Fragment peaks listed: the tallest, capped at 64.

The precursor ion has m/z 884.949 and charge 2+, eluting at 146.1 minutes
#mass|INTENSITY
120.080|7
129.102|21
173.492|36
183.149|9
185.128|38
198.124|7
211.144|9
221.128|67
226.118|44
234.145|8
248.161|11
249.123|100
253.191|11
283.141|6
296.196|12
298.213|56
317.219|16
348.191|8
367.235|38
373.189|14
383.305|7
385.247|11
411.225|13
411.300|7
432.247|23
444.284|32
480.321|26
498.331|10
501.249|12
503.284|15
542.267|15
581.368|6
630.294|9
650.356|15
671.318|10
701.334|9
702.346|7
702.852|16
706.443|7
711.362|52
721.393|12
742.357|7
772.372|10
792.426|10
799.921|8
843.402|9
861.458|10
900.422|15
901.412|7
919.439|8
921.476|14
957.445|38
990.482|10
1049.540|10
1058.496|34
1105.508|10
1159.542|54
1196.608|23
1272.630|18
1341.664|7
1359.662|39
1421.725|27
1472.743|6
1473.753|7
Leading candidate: TFVPQFQEAAFAN(deam)GKL
Chance of being right: 99%
PTMs: deamidation on N13; Calculated mass: 1767.8832 Da; Cleavages seen: 11 of 15; From protein: BRISC and BRCA1-A complex member 2 (Babam2, Q8K3W0); Organism: Mus musculus
What each peak is:
* 317.22 = y3
* 432.25 = y4
* 503.28 = y5
* 650.36 = y6
* 721.39 = y7
* 792.43 = y8
* 921.48 = y9
* 1049.54 = y10
* 1196.61 = y11
* 1421.73 = y13
* 711.36 = y13²⁺
* 249.12 = b2
* 348.19 = b3
* 702.35 = y13-H2O²⁺
* 702.85 = y13-NH3²⁺
* 221.13 = a2
* 373.19 = internal-PQF
* 501.25 = internal-PQFQ
* 630.29 = internal-PQFQE
* 701.33 = internal-PQFQEA
* 120.08 = imm(F)

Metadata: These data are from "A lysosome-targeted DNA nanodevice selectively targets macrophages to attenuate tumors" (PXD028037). Sample from Mus musculus. Proteolysis was carried out with trypsin. Data were collected with HCD fragmentation on Orbitrap Fusion Lumos.